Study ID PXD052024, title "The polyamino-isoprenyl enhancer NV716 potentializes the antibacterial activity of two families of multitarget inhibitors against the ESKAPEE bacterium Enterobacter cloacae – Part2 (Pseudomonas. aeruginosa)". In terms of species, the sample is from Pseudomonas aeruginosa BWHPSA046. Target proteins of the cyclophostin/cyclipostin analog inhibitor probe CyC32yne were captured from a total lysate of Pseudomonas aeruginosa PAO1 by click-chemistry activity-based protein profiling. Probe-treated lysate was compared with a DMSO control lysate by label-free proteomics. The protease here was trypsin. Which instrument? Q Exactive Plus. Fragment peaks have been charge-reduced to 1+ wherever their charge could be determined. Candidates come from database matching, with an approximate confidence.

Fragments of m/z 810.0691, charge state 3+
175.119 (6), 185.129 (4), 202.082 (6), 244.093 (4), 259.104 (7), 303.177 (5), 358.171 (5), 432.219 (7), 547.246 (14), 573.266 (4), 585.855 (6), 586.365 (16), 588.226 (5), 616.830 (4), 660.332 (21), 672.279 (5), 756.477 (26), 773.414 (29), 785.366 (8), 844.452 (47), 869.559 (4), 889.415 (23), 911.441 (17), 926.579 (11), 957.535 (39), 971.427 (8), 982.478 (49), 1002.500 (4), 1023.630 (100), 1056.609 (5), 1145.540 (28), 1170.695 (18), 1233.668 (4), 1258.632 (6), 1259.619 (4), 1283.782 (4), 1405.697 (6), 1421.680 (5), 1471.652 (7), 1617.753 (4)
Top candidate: AIDEDQLN[+0.9840]ASADQVIALIDEQR
Confidence: 85%
Other contenders: nothing close
PTMs: deamidation on N8
Intensity explained: 36%
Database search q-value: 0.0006
Precursor neutral mass: 2427.185 Da
Identified fragments:
mz,ion
844.452,y7
957.535,y8
773.414,y6
660.332,y5
547.246,y4
971.427,b9
785.366,b7
432.219,y3
1471.652,b14
175.119,y1
1056.609,y9
672.279,b6
303.177,y2
185.129,b2